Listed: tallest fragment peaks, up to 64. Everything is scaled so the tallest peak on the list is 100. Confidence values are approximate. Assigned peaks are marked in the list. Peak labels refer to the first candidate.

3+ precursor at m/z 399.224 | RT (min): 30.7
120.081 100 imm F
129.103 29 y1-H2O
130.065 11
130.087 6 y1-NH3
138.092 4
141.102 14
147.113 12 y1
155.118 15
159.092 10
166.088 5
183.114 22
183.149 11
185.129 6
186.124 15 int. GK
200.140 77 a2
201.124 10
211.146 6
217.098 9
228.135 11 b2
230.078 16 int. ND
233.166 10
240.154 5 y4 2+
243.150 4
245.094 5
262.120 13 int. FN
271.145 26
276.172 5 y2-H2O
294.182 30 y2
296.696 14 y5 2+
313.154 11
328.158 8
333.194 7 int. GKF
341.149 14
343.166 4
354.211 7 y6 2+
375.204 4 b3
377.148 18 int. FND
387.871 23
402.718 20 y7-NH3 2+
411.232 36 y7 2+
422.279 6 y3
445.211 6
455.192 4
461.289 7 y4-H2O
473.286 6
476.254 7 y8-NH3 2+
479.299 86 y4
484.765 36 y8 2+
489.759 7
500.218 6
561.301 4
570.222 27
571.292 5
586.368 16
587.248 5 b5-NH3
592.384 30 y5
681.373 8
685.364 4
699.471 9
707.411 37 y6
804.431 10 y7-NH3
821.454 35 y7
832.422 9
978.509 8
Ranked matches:
* NLFNDIGKFK (0.99)
Modified residues: none
Formula: C56H86N14O15
Monoisotopic mass: 1194.6397 Da
Matched intensity: 66%
Bond coverage: 8 of 9
Protein match: Enolase (MMP1328, Q6LXM2)
Neutral mass: 1194.650 Da
Residues whose order the peaks leave open: N1-L2

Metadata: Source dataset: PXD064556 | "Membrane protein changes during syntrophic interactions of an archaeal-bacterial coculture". The study's record names Nitratidesulfovibrio vulgaris str. Hildenborough and Methanococcus maripaludis S2. The sample: material: whole cells; medium: CCMA medium, anaerobic, 37 °C; time: stationary phase. The enzyme used for digestion was trypsin. The peptide ions were fragmented by HCD; the mass spectrometer was Orbitrap Exploris 480.